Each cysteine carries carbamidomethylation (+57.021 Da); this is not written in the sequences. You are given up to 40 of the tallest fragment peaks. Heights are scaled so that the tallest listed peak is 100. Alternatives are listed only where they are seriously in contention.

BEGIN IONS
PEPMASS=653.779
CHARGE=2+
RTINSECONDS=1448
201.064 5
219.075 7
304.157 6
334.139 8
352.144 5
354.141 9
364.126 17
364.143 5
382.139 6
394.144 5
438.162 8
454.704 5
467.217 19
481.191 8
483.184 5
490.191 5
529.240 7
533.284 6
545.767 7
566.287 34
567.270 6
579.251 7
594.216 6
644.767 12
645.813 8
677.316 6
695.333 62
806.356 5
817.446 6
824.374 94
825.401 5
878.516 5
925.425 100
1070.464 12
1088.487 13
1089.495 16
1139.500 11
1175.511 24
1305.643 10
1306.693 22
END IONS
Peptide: MSYTEEVYER
Certainty: high, 99%
Intensity explained: 79%; Measured neutral mass: 1305.543 Da
Marked peaks:
| m/z | ion |
|---|---|
| 201.064 | b2-H2O |
| 219.075 | b2 |
| 304.157 | y2 |
| 354.141 | a3 |
| 364.126 | b3-H2O |
| 382.139 | b3 |
| 454.704 | y7-NH3^2 |
| 467.217 | y3 |
| 481.191 | SYTE internal |
| 483.184 | b4 |
| 566.287 | y4 |
| 579.251 | y9-H2O^2 |
| 594.216 | b5-H2O |
| 644.767 | precursor-H2O^2 |
| 677.316 | y5-H2O |
| 695.333 | y5 |
| 806.356 | y6-H2O |
| 824.374 | y6 |
| 925.425 | y7 |
| 1070.464 | y8-H2O |
| 1088.487 | y8 |
| 1089.495 | y8 iso1 |
| 1175.511 | y9 |

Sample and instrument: The digesting enzyme was trypsin.